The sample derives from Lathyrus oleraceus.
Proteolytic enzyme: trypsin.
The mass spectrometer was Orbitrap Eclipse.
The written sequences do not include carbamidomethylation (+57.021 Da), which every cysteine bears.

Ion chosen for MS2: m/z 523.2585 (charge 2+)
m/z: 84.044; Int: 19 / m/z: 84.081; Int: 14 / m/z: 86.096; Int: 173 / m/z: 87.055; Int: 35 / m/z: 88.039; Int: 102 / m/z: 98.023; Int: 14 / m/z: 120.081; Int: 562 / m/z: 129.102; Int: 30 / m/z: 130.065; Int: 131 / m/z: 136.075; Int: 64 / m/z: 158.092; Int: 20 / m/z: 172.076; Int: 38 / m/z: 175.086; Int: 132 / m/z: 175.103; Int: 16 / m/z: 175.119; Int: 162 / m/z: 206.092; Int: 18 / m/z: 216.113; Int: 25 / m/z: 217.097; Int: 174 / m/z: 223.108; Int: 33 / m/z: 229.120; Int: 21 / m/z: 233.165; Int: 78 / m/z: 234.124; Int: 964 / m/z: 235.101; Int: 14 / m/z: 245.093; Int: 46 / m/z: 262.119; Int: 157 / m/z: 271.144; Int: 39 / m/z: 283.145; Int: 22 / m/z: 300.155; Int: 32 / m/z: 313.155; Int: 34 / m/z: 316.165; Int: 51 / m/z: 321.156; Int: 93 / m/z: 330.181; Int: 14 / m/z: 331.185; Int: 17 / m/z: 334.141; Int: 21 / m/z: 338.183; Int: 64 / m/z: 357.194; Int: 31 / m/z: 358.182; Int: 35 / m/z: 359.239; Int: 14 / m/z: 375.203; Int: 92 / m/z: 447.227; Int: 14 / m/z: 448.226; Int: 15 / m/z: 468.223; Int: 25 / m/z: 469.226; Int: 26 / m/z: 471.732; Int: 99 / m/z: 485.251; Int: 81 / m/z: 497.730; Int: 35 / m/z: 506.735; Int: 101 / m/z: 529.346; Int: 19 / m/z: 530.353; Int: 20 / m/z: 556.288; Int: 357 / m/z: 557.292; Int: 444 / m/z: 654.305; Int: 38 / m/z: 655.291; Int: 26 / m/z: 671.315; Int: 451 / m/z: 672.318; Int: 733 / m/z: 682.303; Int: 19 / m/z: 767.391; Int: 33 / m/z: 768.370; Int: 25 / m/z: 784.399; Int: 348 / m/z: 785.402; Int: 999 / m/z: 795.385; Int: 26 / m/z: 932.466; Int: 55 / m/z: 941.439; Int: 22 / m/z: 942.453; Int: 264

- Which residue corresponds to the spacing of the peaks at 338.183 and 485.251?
  The distance between the peaks is 147.068, which fits the residue mass of phenylalanine (F), 147.068.

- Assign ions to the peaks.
  175.119 [y1], 338.183 [y2], 485.251 [y3], 556.288 [y4], 671.315 [y5], 784.399 [y6], 262.119 [b2], 375.203 [b3], 158.092 [y1-NH3], 321.156 [y2-NH3], 468.223 [y3-NH3], 245.093 [b2-NH3], 357.194 [b3-H2O], 87.055 [a1], 234.124 [a2], 229.120 [internal LD], 300.155 [internal LDA], 334.141 [internal DAF], 447.227 [internal FLDA], 86.096 [Imm-L/I], 88.039 [Imm-D], 120.081 [Imm-F], 136.075 [Imm-Y]

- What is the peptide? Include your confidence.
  {"NFLDAFYR": "high, 99%"}